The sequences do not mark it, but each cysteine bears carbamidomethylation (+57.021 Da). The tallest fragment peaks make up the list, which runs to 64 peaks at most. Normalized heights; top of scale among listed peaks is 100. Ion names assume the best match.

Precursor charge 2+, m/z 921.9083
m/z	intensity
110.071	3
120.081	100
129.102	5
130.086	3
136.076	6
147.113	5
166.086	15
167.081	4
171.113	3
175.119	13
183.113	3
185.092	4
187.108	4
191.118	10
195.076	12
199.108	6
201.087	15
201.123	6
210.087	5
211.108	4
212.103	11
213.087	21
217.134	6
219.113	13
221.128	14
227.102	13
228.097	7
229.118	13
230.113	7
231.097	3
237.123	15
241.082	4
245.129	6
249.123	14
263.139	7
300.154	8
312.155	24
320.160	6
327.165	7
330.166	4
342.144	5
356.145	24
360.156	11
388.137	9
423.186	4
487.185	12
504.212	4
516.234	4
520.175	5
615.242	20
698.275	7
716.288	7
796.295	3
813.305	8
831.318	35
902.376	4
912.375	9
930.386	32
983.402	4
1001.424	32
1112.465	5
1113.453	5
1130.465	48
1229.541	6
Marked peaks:
| m/z | ion |
|---|---|
| 166.09 | y1 +F |
| 237.12 | y2 +A |
| 227.10 | b2 +PE |
| 356.15 | b3 +E |
| 487.19 | b4 +M |
| 615.24 | b5 +Q |
| 716.29 | b6 +T |
| 831.32 | b7 +D |
| 930.39 | b8 +V |
| 1001.42 | b9 +A |
| 1130.47 | b10 +E |
| 1229.54 | b11 +V |
| 219.11 | y2-H2O |
| 698.28 | b6-H2O |
| 813.31 | b7-H2O |
| 912.38 | b8-H2O |
| 1112.47 | b10-H2O |
| 199.11 | a2 |
| 171.11 | int VA |
| 201.09 | int AE |
| 201.12 | int EV-CO |
| 211.11 | int EV-H2O |
| 212.10 | int QT-H2O |
| 213.09 | int ET-H2O |
| 221.13 | int TF-CO |
| 229.12 | int EV |
| 230.11 | int QT |
| 231.10 | int ET |
| 249.12 | int TF |
| 300.15 | int VAE |
| 312.16 | int VET-H2O |
| 320.16 | int TFA |
| 330.17 | int VET |
| 120.08 | imm F |
Peptide call: PEEMQTDVAEVETFAF [secure]
Mods: none
Elemental formula: C81H119N17O30S
Theoretical neutral mass: 1841.8029 Da
Precursor mass error: -0.5 ppm
Cleavages seen: 12 of 15
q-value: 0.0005
Observed mass: 1841.802 Da
Residues whose order the peaks leave open: P1-E2, E12-F14

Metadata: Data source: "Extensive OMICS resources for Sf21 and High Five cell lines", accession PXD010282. Species listed for the study: Spodoptera frugiperda and Trichoplusia ni. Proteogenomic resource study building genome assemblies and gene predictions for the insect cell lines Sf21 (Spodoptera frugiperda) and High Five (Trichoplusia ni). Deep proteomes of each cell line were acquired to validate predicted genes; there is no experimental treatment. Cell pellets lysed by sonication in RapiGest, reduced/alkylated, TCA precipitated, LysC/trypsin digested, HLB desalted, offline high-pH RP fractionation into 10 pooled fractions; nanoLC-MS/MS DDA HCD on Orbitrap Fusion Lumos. Recorded for this sample: strain: Sf21; material: cells; extract: tryptic peptides, high pH reversed-phase prefractionated; method: MaxQuant Andromeda peak list, HCD FTMS. Enzymatic digestion was performed using trypsin. Multiply charged fragments may be listed at their singly charged m/z, since the data were charge-deconvoluted.